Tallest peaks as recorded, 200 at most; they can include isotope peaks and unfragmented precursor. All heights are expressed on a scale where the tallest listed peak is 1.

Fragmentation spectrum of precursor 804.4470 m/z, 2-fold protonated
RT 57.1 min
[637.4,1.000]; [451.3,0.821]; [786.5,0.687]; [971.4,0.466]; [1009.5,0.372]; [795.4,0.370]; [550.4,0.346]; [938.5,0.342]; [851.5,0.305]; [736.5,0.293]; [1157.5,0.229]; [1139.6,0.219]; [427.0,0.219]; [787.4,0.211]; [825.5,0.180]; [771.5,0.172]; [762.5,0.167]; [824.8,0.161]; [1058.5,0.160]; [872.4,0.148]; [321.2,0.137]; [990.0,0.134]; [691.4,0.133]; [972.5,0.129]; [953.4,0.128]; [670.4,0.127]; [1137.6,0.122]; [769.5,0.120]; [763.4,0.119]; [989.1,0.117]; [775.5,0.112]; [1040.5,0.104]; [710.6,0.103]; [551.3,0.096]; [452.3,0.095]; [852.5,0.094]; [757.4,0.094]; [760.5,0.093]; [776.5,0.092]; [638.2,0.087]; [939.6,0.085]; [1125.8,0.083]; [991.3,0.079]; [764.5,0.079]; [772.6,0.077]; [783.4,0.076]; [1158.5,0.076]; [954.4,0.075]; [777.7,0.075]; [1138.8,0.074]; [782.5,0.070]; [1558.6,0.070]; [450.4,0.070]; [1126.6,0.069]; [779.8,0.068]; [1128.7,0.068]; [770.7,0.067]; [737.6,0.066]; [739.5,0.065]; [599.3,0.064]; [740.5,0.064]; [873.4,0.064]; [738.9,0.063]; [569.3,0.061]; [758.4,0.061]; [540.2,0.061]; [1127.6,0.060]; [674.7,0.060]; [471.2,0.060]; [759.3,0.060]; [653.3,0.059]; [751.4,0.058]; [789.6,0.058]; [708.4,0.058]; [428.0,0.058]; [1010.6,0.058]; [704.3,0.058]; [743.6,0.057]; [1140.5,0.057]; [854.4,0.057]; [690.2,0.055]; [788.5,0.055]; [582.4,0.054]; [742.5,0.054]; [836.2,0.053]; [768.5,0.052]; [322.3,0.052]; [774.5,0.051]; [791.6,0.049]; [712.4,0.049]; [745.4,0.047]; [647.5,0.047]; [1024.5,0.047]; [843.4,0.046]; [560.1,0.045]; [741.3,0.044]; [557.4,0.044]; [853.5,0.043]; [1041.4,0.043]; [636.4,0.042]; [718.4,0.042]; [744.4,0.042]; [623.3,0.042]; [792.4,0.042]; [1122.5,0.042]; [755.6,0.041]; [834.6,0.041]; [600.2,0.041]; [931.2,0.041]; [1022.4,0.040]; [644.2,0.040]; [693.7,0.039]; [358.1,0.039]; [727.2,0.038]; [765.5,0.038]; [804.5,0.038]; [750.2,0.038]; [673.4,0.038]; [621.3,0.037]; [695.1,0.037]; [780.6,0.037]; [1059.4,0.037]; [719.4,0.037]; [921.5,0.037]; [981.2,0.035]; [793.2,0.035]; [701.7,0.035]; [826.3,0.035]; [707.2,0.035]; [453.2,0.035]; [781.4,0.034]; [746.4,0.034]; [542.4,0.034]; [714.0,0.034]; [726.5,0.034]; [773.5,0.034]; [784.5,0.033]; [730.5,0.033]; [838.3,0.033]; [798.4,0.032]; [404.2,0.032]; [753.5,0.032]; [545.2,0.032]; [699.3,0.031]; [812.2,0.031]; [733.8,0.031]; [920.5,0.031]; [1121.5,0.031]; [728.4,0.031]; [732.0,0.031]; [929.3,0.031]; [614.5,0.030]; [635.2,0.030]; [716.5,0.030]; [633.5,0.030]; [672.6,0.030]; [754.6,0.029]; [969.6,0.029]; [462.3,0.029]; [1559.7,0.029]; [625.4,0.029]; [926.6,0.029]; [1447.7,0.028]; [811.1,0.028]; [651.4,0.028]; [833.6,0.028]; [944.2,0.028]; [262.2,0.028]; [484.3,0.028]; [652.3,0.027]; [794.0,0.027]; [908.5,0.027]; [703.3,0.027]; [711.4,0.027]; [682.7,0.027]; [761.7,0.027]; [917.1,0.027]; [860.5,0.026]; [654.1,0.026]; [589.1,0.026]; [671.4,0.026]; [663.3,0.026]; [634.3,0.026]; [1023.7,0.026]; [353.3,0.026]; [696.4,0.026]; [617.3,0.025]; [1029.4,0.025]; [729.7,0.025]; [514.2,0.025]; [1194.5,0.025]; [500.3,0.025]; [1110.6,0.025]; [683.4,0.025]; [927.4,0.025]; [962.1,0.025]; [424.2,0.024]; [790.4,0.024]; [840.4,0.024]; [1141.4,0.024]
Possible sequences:
- LDELQASDVSVK[+304.2071] - secure
Explained intensity: 44%
Backbone bonds with an ion: 9 of 11
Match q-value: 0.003
Precursor neutral mass: 1606.879 Da
Stretches of unproven order: L1-E3
Peak assignments:
358.1,b3
451.3,y1
452.3,y1+i
471.2,b4
550.4,y2
551.3,y2+i
599.3,b5
637.4,y3
638.2,y3+i
653.3,b6-NH3
654.1,b6-NH3+i
670.4,b6
671.4,b6+i
718.4,y4-H2O
736.5,y4
737.6,y4+i
757.4,b7
795.4,prec-H2O²⁺
851.5,y5
852.5,y5+i
872.4,b8
873.4,b8+i
921.5,y6-NH3
938.5,y6
939.6,y6+i
953.4,b9-H2O
971.4,b9
972.5,b9+i
1009.5,y7
1010.6,y7+i
1040.5,b10-H2O
1058.5,b10
1059.4,b10+i
1137.6,y8
1138.8,y8+i
1139.6,b11-H2O
1157.5,b11
1158.5,b11+i

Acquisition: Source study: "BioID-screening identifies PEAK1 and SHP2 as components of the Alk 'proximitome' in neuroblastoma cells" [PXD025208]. The sample was sourced from Homo sapiens. Experimental condition: strain: neuroblastoma cell line expressing inducible ALK-BirA*; material: cells; extract: streptavidin pull-down of biotinylated proteins. Proteins were subjected to digestion with trypsin. Instrument = Orbitrap Fusion Lumos; fragmentation = CID. Fragment masses are of low resolution, good to about 0.5 m/z.